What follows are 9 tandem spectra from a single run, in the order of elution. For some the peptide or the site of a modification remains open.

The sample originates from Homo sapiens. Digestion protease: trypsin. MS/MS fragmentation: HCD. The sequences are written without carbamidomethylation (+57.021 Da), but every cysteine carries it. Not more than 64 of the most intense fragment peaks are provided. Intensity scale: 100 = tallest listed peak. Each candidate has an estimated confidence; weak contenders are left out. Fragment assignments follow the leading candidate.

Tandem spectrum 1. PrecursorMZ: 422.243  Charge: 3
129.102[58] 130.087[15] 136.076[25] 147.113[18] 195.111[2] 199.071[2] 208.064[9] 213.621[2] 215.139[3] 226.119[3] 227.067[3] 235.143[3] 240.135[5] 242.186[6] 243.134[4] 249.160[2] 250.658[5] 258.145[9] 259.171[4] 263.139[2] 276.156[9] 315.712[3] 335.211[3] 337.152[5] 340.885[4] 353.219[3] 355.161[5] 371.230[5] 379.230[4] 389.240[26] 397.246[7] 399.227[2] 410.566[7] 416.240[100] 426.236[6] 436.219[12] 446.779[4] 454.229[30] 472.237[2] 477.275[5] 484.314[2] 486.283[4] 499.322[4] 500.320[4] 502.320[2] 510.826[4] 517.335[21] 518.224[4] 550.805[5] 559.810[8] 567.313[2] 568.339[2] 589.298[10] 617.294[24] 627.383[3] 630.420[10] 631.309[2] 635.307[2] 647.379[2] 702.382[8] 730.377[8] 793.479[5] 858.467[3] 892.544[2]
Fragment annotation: y(1)-H2O 129.102; y(1)-NH3 130.087; Imm-Y 136.076; y(1) 147.113; internal LE-CO 215.139; b(2)-H2O 227.067; internal VY-CO 235.143; internal LK 242.186; internal LE 243.134; y(4)-NH3^2 250.658; y(2)-H2O 258.145; y(4)^2 259.171; internal VY 263.139; y(2) 276.156; y(5)^2 315.712; y(8)^3 340.885; b(3)-H2O 355.161; y(3)-H2O 371.230; y(9)^3 379.230; y(3) 389.240; y(6)^2 397.246; precursor-H2O^3 416.240; y(7)^2 446.779; b(4)-H2O 454.229; b(4) 472.237; internal LKLE 484.314; b(8)-H2O^2 486.283; y(4)-H2O 499.322; y(8)^2 510.826; y(4) 517.335; b(9)-H2O^2 550.805; b(9)^2 559.810; y(9)^2 568.339; b(5)-H2O 617.294; y(5) 630.420; b(5) 635.307; b(6)-H2O 730.377; y(6) 793.479; b(7)-H2O 858.467; y(7) 892.544
Proposed peptides:
1. EDKVYLKLEK (almost certain)
Mods: none
Source protein: Cerebellin-4 (CBLN4, Q9NTU7)
Protein's organism: Homo sapiens
Residues whose order the peaks leave open: none

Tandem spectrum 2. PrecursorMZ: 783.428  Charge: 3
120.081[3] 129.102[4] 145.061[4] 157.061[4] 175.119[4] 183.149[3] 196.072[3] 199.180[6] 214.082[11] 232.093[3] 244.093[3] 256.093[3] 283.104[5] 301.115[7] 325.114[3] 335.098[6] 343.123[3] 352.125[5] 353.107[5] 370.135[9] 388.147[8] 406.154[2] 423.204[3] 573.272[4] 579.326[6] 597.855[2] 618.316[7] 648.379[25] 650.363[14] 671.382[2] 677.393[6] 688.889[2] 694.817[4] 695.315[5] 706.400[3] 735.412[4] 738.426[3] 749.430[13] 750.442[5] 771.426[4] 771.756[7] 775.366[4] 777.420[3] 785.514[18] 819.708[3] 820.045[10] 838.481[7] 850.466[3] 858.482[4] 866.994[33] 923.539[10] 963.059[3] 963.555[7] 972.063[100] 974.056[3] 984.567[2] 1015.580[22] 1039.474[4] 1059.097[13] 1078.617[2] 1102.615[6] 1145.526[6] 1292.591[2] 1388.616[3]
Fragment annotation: Imm-F 120.081; b(2) 145.061; y(1) 175.119; b(3)-H2O 214.082; b(3) 232.093; b(4)-H2O 301.115; b(5)-H2O 388.147; b(5) 406.154; y(5) 579.326; y(6) 650.363; y(13)^2 688.889; y(21)^3 706.400; y(22)^3 735.412; y(14)^2 738.426; y(7) 749.430; precursor-H2O^3 777.420; y(16)^2 838.481; y(17)-NH3^2 858.482; y(17)^2 866.994; y(18)^2 923.539; y(19)-H2O^2 963.059; y(19)-NH3^2 963.555; y(19)^2 972.063; y(20)^2 1015.580; y(21)^2 1059.097; y(22)^2 1102.615
Proposed peptides:
1. GSSSSPLGISVRAANSKVAFSAVR (almost certain)
Mods: none
Source protein: Cerebellin-4 (CBLN4, Q9NTU7)
Protein's organism: Homo sapiens
Residues whose order the peaks leave open: G1-S2, I9-S10, R12-K17, F20-V23

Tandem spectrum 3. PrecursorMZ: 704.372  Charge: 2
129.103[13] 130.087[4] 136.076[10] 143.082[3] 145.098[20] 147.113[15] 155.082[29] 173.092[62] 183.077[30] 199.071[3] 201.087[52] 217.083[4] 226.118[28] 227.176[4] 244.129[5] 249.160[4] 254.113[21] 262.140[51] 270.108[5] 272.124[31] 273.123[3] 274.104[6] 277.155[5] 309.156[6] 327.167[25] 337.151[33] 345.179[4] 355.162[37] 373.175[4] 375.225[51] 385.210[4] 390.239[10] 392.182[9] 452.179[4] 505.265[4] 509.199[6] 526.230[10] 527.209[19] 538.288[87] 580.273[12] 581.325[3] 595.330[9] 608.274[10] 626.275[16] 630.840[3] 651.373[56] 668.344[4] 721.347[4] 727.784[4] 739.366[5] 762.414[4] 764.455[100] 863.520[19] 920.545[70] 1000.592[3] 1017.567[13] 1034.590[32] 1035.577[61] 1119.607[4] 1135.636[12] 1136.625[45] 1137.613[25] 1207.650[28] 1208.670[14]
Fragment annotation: y(1)-H2O 129.103; y(1)-NH3 130.087; Imm-Y 136.076; internal AA 143.082; y(1) 147.113; a(2) 173.092; b(2)-H2O 183.077; internal TN[Deamidated]-H2O 199.071; b(2) 201.087; internal TN[Deamidated] 217.083; internal LL 227.176; a(3) 244.129; internal LY-CO 249.160; b(3)-H2O 254.113; y(2) 262.140; b(3) 272.124; internal TN[Deamidated]G 274.104; internal LY 277.155; a(4) 345.179; b(4)-H2O 355.162; b(4) 373.175; y(3) 375.225; internal N[Deamidated]GVL 385.210; internal LLY 390.239; internal YLD 392.182; internal LYLD 505.265; b(6)-H2O 527.209; y(4) 538.288; y(11)-H2O^2 595.330; b(7)-H2O 626.275; y(12)-H2O^2 630.840; y(5) 651.373; b(8)-H2O 739.366; y(6) 764.455; y(7) 863.520; y(8) 920.545; y(9)-H2O 1017.567; y(9) 1035.577; y(10)-NH3 1119.607; y(10) 1136.625; y(11) 1207.650
Proposed peptides:
1. EAATN[Deamidated]GVLLYLDK (almost certain)
Mods: deamidation on N5
Source protein: Cerebellin-4 (CBLN4, Q9NTU7)
Protein's organism: Homo sapiens
Residues whose order the peaks leave open: E1-A2

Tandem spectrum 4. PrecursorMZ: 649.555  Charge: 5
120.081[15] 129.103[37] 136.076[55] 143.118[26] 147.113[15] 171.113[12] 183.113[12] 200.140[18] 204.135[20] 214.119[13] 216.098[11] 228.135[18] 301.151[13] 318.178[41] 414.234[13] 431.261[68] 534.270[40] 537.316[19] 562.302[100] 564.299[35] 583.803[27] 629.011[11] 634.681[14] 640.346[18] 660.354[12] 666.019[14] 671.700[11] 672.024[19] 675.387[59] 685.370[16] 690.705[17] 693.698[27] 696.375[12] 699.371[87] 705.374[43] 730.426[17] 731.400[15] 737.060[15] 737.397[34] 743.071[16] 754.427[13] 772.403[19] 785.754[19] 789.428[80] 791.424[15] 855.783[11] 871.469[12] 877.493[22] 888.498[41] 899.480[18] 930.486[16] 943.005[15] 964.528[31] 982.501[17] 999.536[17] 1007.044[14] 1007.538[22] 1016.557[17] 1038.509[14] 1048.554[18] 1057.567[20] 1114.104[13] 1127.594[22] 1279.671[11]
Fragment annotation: Imm-F 120.081; y(1)-H2O 129.103; Imm-Y 136.076; internal GI-CO 143.118; y(1) 147.113; internal GI 171.113; internal QV-CO 200.140; y(2) 204.135; internal VN 214.119; internal QS 216.098; internal QV 228.135; y(3)-NH3 301.151; y(3) 318.178; y(4)-NH3 414.234; y(4) 431.261; b(9)^2 534.270; y(5) 562.302; b(10)^2 583.803; b(16)^3 629.011; b(11)^2 640.346; y(6) 675.387; b(6) 696.375; b(18)^3 705.374; b(19)^3 743.071; y(7)-NH3 772.403; b(20)^3 785.754; y(7) 789.428; y(8)-NH3 871.469; y(8) 888.498; b(15)^2 899.480; b(16)^2 943.005; y(9)-NH3 999.536; b(17)^2 1007.044; b(17)^2+i 1007.538; y(9) 1016.557; b(18)-H2O^2 1048.554; b(18)^2 1057.567; b(19)^2 1114.104
Proposed peptides:
1. KGIYSFSFHVIKVYQSQTIQVNLMLNGK via the M+1 peak (highly likely)
Mods: none
Source protein: Cerebellin-4 (CBLN4, Q9NTU7)
Protein's organism: Homo sapiens
Residues whose order the peaks leave open: K1-F6, S7-H9, K12-Q15

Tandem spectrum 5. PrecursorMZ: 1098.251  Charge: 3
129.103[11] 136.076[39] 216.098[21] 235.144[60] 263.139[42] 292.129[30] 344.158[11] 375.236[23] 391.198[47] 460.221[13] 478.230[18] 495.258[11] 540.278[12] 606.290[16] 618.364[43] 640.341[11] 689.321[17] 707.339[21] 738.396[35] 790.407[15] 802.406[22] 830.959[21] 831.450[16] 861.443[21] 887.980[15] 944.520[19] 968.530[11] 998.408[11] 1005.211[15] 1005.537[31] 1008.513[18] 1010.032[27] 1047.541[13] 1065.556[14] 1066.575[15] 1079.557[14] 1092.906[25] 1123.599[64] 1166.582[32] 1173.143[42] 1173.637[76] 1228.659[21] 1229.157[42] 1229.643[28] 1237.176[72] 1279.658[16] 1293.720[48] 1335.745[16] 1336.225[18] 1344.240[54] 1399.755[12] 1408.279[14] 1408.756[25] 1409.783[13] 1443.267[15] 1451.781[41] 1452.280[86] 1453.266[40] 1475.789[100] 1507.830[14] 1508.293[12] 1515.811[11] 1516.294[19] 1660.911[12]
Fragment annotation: Imm-Y 136.076; internal QS 216.098; a(2) 235.144; b(2) 263.139; internal YQ 292.129; internal QSQ 344.158; y(3) 375.236; b(3) 391.198; b(4)-H2O 460.221; b(4) 478.230; y(10)^2 540.278; b(5) 606.290; y(5) 618.364; y(12)^2 640.341; b(6)-H2O 689.321; b(6) 707.339; y(14)^2 738.396; y(7) 790.407; b(7)-H2O 802.406; y(16)^2 830.959; y(8) 861.443; y(17)^2 887.980; y(18)^2 944.520; y(9) 1008.513; y(19)^2 1010.032; b(9) 1047.541; y(20)^2 1066.575; y(10) 1079.557; y(21)^2 1123.599; y(11) 1166.582; y(22)^2 1173.143; y(22)^2+i 1173.637; y(23)-NH3^2 1228.659; y(23)-NH3^2+i 1229.157; y(23)^2 1237.176; y(12) 1279.658; y(24)^2 1293.720; y(25)^2 1344.240; y(26)-NH3^2 1399.755; y(26)^2 1408.279; y(27)-NH3^2 1443.267; y(27)^2 1451.781; y(27)^2+i 1452.280; y(14) 1475.789; y(28)^2 1515.811; y(16) 1660.911
Proposed peptides:
1. VYQSQTIQVNLMLNGKPVISAFAGDKDVTR (almost certain)
Mods: none
Source protein: Cerebellin-4 (CBLN4, Q9NTU7)
Protein's organism: Homo sapiens
Residues whose order the peaks leave open: V1-Y2, G15-K16, P17-V18, G24-D25, K26-D27, V28-R30

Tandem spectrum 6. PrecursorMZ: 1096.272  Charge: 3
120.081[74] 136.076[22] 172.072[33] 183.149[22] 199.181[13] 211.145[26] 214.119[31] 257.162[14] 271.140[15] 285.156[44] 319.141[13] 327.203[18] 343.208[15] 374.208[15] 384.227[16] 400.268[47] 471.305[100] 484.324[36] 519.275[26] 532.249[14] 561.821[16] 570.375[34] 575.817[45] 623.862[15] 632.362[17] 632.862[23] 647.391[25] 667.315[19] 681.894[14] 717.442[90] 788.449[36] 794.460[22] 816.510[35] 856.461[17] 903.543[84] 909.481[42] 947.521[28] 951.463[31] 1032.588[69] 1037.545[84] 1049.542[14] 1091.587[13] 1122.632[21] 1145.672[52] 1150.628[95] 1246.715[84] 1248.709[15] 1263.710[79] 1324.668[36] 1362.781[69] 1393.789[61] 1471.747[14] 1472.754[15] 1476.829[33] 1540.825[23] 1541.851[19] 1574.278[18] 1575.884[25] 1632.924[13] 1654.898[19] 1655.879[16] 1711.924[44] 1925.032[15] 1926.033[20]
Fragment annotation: Imm-F 120.081; Imm-Y 136.076; internal GN 172.072; internal VN 214.119; internal NVG 271.140; internal GNF 319.141; internal LVN 327.203; y(3) 400.268; y(4) 471.305; b(4) 484.324; b(8)^2 519.275; y(5) 570.375; b(9)^2 575.817; y(11)^2 623.862; b(10)^2 632.362; b(10)^2+i 632.862; b(5) 647.391; b(11)^2 681.894; y(6) 717.442; b(13)^2 788.449; b(6) 794.460; y(7) 816.510; y(15)^2 856.461; y(8) 903.543; b(7) 909.481; b(16)^2 947.521; y(9) 1032.588; b(8) 1037.545; a(9) 1122.632; y(10) 1145.672; b(9) 1150.628; y(11) 1246.715; b(10) 1263.710; b(11) 1362.781; y(12) 1393.789; b(12) 1476.829; b(13) 1575.884; b(14) 1632.924; y(14) 1654.898; y(15) 1711.924; y(17) 1925.032; y(17)+i 1926.033
Proposed peptides:
1. TRIIYFDQILVNVGNFFTLESVFVAPRK (almost certain)
Mods: none
Source protein: Cerebellin-4 (CBLN4, Q9NTU7)
Protein's organism: Homo sapiens
Residues whose order the peaks leave open: T1-I4, N15-F16, P26-K28

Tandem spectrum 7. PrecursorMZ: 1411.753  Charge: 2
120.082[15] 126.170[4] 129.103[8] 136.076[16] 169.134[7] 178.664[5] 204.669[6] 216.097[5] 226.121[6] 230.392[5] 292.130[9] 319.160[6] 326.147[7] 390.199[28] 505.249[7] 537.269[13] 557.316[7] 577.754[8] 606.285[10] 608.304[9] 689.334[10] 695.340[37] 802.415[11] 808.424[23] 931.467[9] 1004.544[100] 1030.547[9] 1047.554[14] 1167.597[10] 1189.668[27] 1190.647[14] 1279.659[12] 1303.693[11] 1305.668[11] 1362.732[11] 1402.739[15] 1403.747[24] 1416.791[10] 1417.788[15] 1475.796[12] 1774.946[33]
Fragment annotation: Imm-F 120.082; y(1)-H2O 129.103; Imm-Y 136.076; internal QS 216.097; internal YQ 292.130; y(3) 319.160; y(4) 390.199; y(5) 537.269; b(5) 606.285; y(6) 608.304; b(6)-H2O 689.334; y(7) 695.340; b(7)-H2O 802.415; y(8) 808.424; b(8)-NH3 931.467; y(10) 1004.544; b(9) 1047.554; y(12) 1189.668; y(13) 1303.693; precursor-NH3^2 1402.739; y(14) 1416.791; y(14)+i 1417.788; y(17) 1774.946
Proposed peptides:
1. VYQSQTIQVNLMLNGKPVISAFAGDK via the M+1 peak (highly likely)
Mods: none
Source protein: Cerebellin-4 (CBLN4, Q9NTU7)
Protein's organism: Homo sapiens
Residues whose order the peaks leave open: V1-Q5, T6-V9, N10-M12, G15-K16, P17-V18, G24-K26

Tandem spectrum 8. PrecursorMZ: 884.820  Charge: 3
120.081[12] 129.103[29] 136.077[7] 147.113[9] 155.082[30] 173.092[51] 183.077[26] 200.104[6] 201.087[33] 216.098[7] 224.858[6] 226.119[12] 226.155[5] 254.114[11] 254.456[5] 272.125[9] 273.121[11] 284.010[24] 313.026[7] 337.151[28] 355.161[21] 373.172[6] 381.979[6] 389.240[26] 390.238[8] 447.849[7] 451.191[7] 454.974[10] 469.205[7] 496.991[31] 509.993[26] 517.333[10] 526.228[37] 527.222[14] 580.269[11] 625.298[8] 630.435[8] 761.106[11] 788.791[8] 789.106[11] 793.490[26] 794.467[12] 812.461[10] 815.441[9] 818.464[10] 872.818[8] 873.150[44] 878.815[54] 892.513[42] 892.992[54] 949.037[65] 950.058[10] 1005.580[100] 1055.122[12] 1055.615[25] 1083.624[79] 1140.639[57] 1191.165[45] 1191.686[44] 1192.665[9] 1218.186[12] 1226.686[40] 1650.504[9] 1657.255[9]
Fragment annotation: y(1)-H2O 129.103; Imm-Y 136.077; y(1) 147.113; a(2) 173.092; b(2)-H2O 183.077; b(2) 201.087; internal TN 216.098; b(3)-H2O 254.114; b(3) 272.125; internal TNG 273.121; b(4)-H2O 355.161; b(4) 373.172; y(3) 389.240; internal LLY 390.238; b(5)-H2O 469.205; y(4) 517.333; b(6)-H2O 526.228; b(7)-H2O 625.298; y(6) 793.490; precursor-H2O^3 878.815; y(15)^2 949.037; y(16)^2 1005.580; y(17)^2 1055.122; y(17)^2+i 1055.615; y(18)^2 1083.624; y(19)^2 1140.639; y(20)^2 1191.165; y(21)-NH3^2 1218.186; y(21)^2 1226.686
Proposed peptides:
1. EAATNGVLLYLDKEDKVYLKLEK (almost certain)
Mods: none
Source protein: Cerebellin-4 (CBLN4, Q9NTU7)
Protein's organism: Homo sapiens
Residues whose order the peaks leave open: E1-A2, L9-V17, Y18-L19, L21-E22

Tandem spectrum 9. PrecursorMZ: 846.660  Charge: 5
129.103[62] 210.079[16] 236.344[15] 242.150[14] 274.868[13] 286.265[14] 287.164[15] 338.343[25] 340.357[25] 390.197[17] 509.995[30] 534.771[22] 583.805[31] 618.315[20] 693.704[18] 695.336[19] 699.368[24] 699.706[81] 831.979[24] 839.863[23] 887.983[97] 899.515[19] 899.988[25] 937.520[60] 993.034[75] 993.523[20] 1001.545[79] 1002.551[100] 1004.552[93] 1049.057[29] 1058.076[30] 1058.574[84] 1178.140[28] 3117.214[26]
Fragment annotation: y(1)-H2O 129.103; internal IQ 242.150; y(4) 390.197; b(10)^2 583.805; y(7) 695.336; y(17)^2 887.983; y(18)^2 937.520; y(19)-NH3^2 993.034; y(19)^2 1001.545; y(10) 1004.552; b(18)-NH3^2 1049.057; y(20)^2 1058.076; y(20)^2+i 1058.574; b(20)^2 1178.140
Proposed peptides:
1. KGIYSFSFHVIKVYQSQTIQVNLMLNGKPVISAFAGDK via the M+1 peak (about even)